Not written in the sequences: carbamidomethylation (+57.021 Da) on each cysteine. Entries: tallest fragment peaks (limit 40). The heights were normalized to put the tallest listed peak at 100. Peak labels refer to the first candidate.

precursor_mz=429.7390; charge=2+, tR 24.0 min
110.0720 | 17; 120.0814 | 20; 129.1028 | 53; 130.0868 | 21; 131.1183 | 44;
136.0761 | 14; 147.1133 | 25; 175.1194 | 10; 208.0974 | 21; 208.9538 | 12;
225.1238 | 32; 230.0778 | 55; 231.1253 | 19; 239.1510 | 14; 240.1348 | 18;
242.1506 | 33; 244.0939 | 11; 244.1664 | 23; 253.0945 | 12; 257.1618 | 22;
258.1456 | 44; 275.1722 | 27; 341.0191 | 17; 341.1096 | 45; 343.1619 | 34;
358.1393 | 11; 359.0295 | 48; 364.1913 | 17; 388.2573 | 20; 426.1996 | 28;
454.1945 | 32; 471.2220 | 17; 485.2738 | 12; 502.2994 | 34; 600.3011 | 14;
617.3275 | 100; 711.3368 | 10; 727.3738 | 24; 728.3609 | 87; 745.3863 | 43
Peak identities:
y1-H2O: 129.1028
y1-NH3: 130.0868
y1: 147.1133
b2-NH3: 225.1238
internal N[Deamidated]N: 230.0778
b2: 242.1506
internal QN[Deamidated]: 244.0939
y2-H2O: 257.1618
y2-NH3: 258.1456
y2: 275.1722
internal N[Deamidated]NL: 343.1619
internal QN[Deamidated]N: 358.1393
y3: 388.2573
b4-NH3: 454.1945
b4: 471.2220
y4-NH3: 485.2738
y4: 502.2994
y5-NH3: 600.3011
y5: 617.3275
y6-NH3: 728.3609
y6: 745.3863
Proposed peptide: IQN[Deamidated]NLQK (confidence 0.95)
Modifications: deamidation on N3 | Chemical formula: C36H63N11O13 | Protein match: GRAM domain-containing protein 2B (GRAMD2B, Q96HH9) | Location: 420-426 | Observed mass: 857.463 Da | Stretches of unproven order: none

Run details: The biological material was derived from Homo sapiens. Proteins were cut into peptides with trypsin. The spectra were recorded with HCD fragmentation.